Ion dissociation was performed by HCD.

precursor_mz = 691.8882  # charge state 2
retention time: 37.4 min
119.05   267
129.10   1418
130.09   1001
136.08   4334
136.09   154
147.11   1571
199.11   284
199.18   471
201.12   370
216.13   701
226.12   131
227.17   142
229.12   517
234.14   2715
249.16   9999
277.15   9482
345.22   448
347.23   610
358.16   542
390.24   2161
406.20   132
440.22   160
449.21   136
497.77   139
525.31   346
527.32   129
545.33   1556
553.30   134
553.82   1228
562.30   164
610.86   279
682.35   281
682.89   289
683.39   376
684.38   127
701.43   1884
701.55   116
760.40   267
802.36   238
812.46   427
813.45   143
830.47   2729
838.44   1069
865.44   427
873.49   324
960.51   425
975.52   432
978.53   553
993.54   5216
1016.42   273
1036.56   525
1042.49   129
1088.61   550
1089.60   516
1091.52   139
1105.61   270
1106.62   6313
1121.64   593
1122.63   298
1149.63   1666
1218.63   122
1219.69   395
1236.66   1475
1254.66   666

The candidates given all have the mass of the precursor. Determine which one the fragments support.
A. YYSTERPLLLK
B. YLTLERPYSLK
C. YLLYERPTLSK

Answer: C

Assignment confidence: 99%
Fragment matches: y_1-H2O = 129.10, y_1-NH3 = 130.09, imm. Y = 136.08, y_1 = 147.11, internal PT = 199.11, internal LL-CO = 199.18, internal LS = 201.12, y_2-H2O = 216.13, internal LL = 227.17, y_2 = 234.14, a_2 = 249.16, b_2 = 277.15, y_3 = 347.23, b_3 = 390.24, internal LYE = 406.20, internal YER = 449.21, a_4 = 525.31, y_5-H2O = 527.32, y_5 = 545.33, b_4 = 553.30, y_9^2 = 553.82, internal LYER = 562.30, b_5 = 682.35, precursor-H2O^2 = 682.89, precursor-H2O^2 iso1 = 683.39, y_6 = 701.43, y_7-H2O = 812.46, y_7-NH3 = 813.45, y_7 = 830.47, b_6 = 838.44, y_8-H2O = 975.52, y_8 = 993.54, b_8 = 1036.56, y_9-H2O = 1088.61, y_9-NH3 = 1089.60, y_9 = 1106.62, a_9 = 1121.64, b_9 = 1149.63, b_10 = 1236.66